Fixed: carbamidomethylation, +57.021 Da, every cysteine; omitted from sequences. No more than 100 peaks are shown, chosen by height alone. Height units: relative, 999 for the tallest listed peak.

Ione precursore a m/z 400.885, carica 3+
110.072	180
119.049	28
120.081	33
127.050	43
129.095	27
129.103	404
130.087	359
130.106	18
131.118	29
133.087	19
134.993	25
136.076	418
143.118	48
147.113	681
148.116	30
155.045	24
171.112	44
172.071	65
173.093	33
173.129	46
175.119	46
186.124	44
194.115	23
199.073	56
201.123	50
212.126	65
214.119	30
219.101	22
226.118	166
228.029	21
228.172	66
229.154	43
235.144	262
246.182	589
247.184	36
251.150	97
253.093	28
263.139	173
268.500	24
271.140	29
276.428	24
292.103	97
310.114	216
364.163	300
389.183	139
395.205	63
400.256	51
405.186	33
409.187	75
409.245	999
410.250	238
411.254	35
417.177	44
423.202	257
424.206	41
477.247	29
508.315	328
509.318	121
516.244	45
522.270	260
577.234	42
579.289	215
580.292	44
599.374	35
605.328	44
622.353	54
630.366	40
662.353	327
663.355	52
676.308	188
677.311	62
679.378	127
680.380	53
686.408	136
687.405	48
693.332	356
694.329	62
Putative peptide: GDHLVGNVYVK
Chance of being right: 99%
Other candidates: none found
PTMs: none; Chemical formula: C54H85N15O16; Cleavages seen: 8 of 10; Residues whose order the peaks leave open: G1-H3
Ion assignments:
110.072	immonium H
129.103	y1-H2O
130.087	y1-NH3
130.106	y1-H2O iso1
136.076	immonium Y
147.113	y1
148.116	y1 iso1
155.045	b2-H2O
172.071	internal GN
186.124	internal NV-CO
214.119	internal NV
228.172	y2-H2O
229.154	y2-NH3
235.144	internal VY-CO
246.182	y2
247.184	y2 iso1
251.150	internal HL
253.093	internal DH
263.139	internal VY
271.140	internal VGN
292.103	b3-H2O
310.114	b3
395.205	prec-NH3+++
405.186	b4-H2O
409.245	y3
410.250	y3 iso1
411.254	y3 iso2
423.202	b4
424.206	b4 iso1
508.315	y4
509.318	y4 iso1
522.270	b5
579.289	b6
580.292	b6 iso1
605.328	y5-NH3
622.353	y5
662.353	y6-NH3
663.355	y6-NH3 iso1
676.308	b7-NH3
677.311	b7-NH3 iso1
679.378	y6
680.380	y6 iso1
693.332	b7

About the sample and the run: Sample organism: Homo sapiens. Which fragmentation method? HCD.